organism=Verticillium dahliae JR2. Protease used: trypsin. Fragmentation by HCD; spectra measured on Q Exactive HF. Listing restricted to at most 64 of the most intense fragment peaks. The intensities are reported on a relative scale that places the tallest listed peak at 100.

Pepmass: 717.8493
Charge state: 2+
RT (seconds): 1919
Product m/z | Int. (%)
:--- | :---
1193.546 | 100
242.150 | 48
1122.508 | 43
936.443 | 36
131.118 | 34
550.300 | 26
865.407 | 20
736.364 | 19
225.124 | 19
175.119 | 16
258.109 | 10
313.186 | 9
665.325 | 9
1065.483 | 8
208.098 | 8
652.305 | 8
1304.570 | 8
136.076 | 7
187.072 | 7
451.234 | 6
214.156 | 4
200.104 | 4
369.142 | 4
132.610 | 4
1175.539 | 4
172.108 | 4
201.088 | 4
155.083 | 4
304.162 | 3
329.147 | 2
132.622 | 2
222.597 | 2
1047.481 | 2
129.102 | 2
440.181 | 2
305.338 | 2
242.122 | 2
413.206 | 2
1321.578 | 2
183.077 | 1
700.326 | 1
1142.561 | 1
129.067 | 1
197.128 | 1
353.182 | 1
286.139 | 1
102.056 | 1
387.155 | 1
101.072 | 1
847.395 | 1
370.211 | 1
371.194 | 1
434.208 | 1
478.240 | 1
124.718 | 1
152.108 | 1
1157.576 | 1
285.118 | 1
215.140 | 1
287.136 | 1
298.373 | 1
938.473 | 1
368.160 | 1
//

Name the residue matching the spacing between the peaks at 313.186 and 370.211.
Delta = 57.025; match: glycine (G) (residue mass 57.021).

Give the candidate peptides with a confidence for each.
1) LQAGEAEADVFER (99%)

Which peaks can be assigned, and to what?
{"y(1)": 175.12, "y(2)": 304.16, "y(3)": 451.23, "y(4)": 550.30, "y(5)": 665.33, "y(6)": 736.36, "y(7)": 865.41, "y(8)": 936.44, "y(9)": 1065.48, "y(10)": 1122.51, "y(11)": 1193.55, "b(2)": 242.15, "b(3)": 313.19, "b(4)": 370.21, "y(2)-NH3": 287.14, "y(3)-NH3": 434.21, "y(7)-H2O": 847.40, "y(9)-H2O": 1047.48, "y(11)-H2O": 1175.54, "y(12)-NH3": 1304.57, "y(12)-H2O^2+": 652.31, "b(2)-NH3": 225.12, "b(4)-NH3": 353.18, "a(2)": 214.16, "int AG": 129.07, "int QA-CO": 172.11, "int EA-H2O": 183.08, "int GE": 187.07, "int QA": 200.10, "int EA": 201.09, "int AGE": 258.11, "int ADV": 286.14, "int AGEA": 329.15, "int GEAE": 387.16, "immonium Q": 101.07, "immonium E": 102.06}

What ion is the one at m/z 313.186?
m/z 313.186 is due to b(3), that is, the first 3 residues (LQA), charge 1+.

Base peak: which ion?
The peak at m/z 1193.546 belongs to y(11), i.e. the last 11 residues (AGEAEADVFER), charge 1+.